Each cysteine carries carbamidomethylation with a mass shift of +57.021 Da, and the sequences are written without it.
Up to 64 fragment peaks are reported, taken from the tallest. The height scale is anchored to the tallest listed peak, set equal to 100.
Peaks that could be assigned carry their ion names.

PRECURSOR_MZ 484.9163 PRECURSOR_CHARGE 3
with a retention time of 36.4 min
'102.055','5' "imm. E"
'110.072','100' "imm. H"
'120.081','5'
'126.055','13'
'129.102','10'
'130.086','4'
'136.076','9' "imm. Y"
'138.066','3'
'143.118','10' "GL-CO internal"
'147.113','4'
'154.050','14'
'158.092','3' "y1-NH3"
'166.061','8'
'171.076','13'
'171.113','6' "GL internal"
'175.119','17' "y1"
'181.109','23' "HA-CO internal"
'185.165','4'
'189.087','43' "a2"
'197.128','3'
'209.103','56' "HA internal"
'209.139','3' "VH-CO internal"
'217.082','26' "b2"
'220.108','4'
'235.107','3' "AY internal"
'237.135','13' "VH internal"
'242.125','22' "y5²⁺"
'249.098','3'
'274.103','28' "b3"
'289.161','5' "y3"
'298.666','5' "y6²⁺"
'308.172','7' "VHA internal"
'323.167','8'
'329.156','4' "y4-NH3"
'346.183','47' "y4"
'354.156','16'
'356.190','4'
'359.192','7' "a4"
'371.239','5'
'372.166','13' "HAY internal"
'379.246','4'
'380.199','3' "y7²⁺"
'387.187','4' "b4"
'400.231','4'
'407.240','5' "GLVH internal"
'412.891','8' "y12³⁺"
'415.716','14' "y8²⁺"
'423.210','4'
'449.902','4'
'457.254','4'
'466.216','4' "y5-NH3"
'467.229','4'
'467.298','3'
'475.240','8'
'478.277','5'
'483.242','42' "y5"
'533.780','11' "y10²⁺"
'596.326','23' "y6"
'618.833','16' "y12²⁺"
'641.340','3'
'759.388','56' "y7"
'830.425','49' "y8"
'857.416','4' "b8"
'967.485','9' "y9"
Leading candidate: SEGLVHAYIHGGGR
Confidence in the match: 99%
Modified residues: none
Formula: C63H97N21O19
Calculated mass: 1451.7270 Da
Error: +0.1 ppm
Matched intensity: 81%
Cleavages seen: 11 of 13
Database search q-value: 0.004
Protein match: Elongation factor Ts (tsf, Q2RJP2)
Residues: 56-69
Organism: Moorella thermoacetica
Peptide ends: one end was not made by the enzyme

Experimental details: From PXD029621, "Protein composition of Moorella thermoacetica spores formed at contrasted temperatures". In terms of species, the sample is from Moorella thermoacetica ATCC 39073. The sample: strain: ATCC 39073; material: spores; treatment: sporulation at 55 °C; medium: meat liver agar; extract: total spore protein extract. The proteins were cleaved with trypsin. The instrument in this experiment was Exactive Plus; ions were fragmented by HCD.